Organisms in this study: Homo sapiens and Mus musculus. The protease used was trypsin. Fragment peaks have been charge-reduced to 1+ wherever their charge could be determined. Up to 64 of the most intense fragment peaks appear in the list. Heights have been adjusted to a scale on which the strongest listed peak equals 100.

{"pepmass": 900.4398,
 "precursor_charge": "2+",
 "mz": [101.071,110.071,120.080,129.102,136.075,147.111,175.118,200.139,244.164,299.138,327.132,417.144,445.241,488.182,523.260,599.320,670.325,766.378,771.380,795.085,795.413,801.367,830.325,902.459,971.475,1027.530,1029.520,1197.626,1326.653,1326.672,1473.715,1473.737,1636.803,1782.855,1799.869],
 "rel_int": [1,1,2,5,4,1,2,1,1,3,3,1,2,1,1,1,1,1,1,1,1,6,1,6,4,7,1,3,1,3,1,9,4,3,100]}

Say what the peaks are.
precursor+ at 1799.869, y13+ at 1473.737, y9+ at 1027.530, immonium Y at 136.075, y14+ at 1636.803, y12+ at 1326.672, b2+ at 327.132, a2+ at 299.138, y11+ at 1197.626, y1+ at 175.118, immonium F at 120.080, y7+ at 771.380, y5+ at 523.260, y6+ at 670.325, immonium Q at 101.071, y11++ at 599.320

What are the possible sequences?
YYFEGIKQTFGYGAR 99%

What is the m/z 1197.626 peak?
For m/z 1197.626, the assignment is y11+: the last 11 residues (GIKQTFGYGAR), charge 1+.